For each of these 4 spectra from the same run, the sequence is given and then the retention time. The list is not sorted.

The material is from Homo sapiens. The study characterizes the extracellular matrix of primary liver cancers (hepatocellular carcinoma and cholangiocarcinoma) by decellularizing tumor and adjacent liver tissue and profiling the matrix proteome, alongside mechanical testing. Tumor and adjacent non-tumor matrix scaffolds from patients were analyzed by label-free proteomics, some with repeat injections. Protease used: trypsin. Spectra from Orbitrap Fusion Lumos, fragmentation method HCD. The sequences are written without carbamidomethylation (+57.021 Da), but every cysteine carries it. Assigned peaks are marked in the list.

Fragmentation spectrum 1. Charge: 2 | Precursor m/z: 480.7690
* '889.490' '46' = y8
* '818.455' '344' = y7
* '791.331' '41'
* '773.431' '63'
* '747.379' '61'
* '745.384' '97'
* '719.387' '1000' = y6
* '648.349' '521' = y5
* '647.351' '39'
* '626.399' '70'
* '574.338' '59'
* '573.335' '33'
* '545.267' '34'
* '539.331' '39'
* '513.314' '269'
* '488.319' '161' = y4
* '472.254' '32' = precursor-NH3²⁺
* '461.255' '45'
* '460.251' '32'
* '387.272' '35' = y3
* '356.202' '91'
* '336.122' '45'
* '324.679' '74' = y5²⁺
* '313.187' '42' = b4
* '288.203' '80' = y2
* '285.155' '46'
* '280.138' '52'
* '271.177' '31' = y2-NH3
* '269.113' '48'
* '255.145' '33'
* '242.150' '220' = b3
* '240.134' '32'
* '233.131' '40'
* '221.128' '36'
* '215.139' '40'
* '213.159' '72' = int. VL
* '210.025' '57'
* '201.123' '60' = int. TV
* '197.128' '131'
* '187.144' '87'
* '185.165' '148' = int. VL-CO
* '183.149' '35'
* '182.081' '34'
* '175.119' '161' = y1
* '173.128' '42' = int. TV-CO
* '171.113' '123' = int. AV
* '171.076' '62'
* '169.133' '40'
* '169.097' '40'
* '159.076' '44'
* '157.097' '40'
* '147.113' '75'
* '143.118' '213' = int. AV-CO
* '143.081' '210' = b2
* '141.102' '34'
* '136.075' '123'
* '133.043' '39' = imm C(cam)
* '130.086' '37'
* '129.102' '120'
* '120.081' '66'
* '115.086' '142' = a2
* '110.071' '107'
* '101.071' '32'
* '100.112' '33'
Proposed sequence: AAVACTVLR [99%]
Eluted at 30.2 min

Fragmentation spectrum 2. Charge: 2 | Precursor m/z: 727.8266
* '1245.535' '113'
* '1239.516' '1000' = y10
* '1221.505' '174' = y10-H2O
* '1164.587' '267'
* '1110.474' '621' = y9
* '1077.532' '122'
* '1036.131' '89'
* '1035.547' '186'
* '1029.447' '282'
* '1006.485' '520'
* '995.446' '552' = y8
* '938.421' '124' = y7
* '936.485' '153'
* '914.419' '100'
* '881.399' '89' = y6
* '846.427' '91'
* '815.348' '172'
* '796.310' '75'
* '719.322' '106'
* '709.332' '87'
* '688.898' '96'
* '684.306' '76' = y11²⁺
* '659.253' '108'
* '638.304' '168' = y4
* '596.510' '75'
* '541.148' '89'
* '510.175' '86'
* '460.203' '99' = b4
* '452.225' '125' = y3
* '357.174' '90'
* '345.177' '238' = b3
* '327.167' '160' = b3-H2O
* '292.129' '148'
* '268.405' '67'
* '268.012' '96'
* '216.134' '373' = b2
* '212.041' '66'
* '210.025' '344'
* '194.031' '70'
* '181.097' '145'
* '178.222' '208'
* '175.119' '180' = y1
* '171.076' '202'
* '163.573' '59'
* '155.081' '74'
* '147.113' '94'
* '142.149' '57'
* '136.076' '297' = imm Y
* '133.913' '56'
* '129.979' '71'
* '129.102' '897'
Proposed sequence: SKEDGGGWWYNR [99%]
Eluted at 36.2 min

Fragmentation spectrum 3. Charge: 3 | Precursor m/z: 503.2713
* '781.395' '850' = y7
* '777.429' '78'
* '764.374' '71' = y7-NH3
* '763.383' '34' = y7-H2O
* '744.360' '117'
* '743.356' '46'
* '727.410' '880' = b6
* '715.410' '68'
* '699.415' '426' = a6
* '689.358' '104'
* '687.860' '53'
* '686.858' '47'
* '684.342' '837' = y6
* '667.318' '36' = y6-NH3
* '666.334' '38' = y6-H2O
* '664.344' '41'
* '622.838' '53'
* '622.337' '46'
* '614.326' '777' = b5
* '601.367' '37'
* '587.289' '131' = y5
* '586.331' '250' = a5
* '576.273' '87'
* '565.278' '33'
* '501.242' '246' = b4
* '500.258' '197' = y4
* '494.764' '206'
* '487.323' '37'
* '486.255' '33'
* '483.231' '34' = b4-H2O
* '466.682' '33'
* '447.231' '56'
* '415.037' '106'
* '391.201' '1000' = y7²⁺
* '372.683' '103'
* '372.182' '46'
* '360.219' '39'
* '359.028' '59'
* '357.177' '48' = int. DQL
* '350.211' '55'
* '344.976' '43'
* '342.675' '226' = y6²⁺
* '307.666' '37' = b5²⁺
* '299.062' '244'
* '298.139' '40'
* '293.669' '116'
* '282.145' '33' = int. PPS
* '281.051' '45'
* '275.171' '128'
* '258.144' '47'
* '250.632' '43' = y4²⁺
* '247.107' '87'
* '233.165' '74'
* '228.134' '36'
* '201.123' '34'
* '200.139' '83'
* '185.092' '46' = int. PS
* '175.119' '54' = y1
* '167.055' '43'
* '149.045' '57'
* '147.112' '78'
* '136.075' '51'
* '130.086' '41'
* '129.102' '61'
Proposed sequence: TRDQLLPPSPNNR [99%]
Eluted at 29.2 min

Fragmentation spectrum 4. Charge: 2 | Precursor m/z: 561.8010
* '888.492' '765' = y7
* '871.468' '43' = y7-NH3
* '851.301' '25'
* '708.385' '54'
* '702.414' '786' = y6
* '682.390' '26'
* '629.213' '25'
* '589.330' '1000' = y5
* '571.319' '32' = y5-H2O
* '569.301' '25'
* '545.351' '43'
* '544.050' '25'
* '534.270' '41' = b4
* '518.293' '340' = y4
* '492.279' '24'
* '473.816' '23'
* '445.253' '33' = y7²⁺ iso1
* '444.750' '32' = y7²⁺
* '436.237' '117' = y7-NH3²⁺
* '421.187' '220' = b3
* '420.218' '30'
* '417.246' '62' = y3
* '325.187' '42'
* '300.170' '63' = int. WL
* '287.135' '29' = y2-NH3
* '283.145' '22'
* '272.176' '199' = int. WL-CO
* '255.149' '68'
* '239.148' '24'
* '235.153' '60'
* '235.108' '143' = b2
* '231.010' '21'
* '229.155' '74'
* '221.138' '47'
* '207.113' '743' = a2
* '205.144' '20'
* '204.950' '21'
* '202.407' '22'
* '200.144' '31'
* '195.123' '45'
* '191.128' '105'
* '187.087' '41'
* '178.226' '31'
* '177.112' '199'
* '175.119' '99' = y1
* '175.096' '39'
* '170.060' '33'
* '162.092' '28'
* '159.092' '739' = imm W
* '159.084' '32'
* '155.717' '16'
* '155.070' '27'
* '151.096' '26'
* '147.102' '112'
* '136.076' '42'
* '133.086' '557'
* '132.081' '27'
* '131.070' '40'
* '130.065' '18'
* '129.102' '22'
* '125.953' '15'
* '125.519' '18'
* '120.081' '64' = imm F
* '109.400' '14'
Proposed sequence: SFWLATIER [99%]
Eluted at 50.9 min